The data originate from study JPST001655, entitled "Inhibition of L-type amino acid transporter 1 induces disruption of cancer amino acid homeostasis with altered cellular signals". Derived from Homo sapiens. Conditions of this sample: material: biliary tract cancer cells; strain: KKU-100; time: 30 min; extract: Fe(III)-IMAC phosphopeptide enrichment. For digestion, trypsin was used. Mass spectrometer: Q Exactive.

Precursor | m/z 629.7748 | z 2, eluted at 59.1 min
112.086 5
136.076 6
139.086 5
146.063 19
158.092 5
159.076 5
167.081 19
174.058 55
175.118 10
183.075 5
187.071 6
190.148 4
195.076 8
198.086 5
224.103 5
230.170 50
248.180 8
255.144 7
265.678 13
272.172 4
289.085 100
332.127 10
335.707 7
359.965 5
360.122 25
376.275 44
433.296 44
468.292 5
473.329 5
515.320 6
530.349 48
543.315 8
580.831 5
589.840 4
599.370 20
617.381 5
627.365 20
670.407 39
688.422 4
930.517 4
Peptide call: (+42.01)-MDAMAS(+79.97)PGK(+229.16)
Reliability: 0.99
Chemical formula: C46[13C]4H85N11[15N]O19PS2; Mass error: +1.0 ppm; Matched intensity: 72%; Backbone bonds with an ion: 6 of 8; Source protein: Importin subunit alpha-6 (KPNA5, O15131); Residues: 1-9; Precursor neutral mass: 1257.535 Da
Assignments:
112.086 5 ?
136.076 6 ?
139.086 5 ?
146.063 19 a1
158.092 5 ?
159.076 5 internal DA-CO
167.081 19 ?
174.058 55 b1
175.118 10 ?
183.075 5 ?
187.071 6 internal DA
190.148 4 ?
195.076 8 ?
198.086 5 ?
224.103 5 ?
230.170 50 tag ion
248.180 8 ?
255.144 7 ?
265.678 13 ?
272.172 4 ?
289.085 100 b2
332.127 10 a3
335.707 7 y5-H3PO4^2
359.965 5 ?
360.122 25 b3
376.275 44 y1
433.296 44 y2
468.292 5 ?
473.329 5 ?
515.320 6 ?
530.349 48 y3
543.315 8 ?
580.831 5 ?
589.840 4 ?
599.370 20 y4-H3PO4
617.381 5 ?
627.365 20 ?
670.407 39 y5-H3PO4
688.422 4 ?
930.517 4 ?